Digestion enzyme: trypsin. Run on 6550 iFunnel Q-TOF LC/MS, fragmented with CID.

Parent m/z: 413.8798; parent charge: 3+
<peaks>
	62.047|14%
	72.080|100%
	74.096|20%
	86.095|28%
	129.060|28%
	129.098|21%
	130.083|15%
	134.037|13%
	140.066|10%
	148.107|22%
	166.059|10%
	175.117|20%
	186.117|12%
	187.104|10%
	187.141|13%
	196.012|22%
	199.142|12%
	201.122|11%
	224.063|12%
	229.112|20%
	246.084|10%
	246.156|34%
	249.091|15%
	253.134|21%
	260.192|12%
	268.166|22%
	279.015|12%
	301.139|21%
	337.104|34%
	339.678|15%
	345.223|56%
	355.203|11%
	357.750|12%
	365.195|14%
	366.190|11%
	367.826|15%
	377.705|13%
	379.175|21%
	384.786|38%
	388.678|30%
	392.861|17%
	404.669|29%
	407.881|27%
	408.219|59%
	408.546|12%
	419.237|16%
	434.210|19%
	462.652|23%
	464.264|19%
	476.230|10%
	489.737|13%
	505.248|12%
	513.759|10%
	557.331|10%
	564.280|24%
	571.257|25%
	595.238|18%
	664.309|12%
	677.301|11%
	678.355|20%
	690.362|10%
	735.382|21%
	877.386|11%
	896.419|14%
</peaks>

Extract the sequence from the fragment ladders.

The precursor m/z of 413.8798 at charge 3+ translates to a neutral mass of 1238.618 Da.

y series, C-terminal end first, starting from the mass of water plus a proton (19.018):
y1 175.117: +156.099 = R
y2 246.156: +71.039 = A
y3 345.223: +99.067 = V
y4 505.248: +160.025 = C(+57.02)
y6 677.301: +172.053 = a gap, perhaps D + G
Last y -> MH+ (whole peptide): 562.32 = a stretch of undetermined residues

Start at 1.007 (a proton) and follow the b series from the N-terminus:
b ion 365.195: +364.188 = a stretch of undetermined residues
b ion 464.264: +99.069 = V
b ion 678.355: +214.091 = a gap, perhaps D + V
b ion 735.382: +57.027 = G

Between the cleavages of b 464.264 and y 677.301, by the precursor mass: 99.07 = V
Between the cleavages of b 678.355 and y 677.301, by the precursor mass: 115.02 = D

From these steps alone: <364.188>VVDGC[Carbamidomethyl]VAR.

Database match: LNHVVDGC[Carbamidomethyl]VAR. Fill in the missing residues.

- LNH: calculated 364.186, observed 364.188
Its calculated mass is 1238.619 Da, and the precursor gives 1238.618.

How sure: very high
Fragment annotation: 175.117 is y1, 246.156 is y2, 345.223 is y3, 505.248 is y4, 253.134 is y4++, 677.301 is y6, 365.195 is b3, 464.264 is b4, 678.355 is b6, 339.678 is b6++, 735.382 is b7, 877.386 is b8-H2O, 407.881 is precursor-H2O+++, 72.080 is imm. V, 86.095 is imm. L/I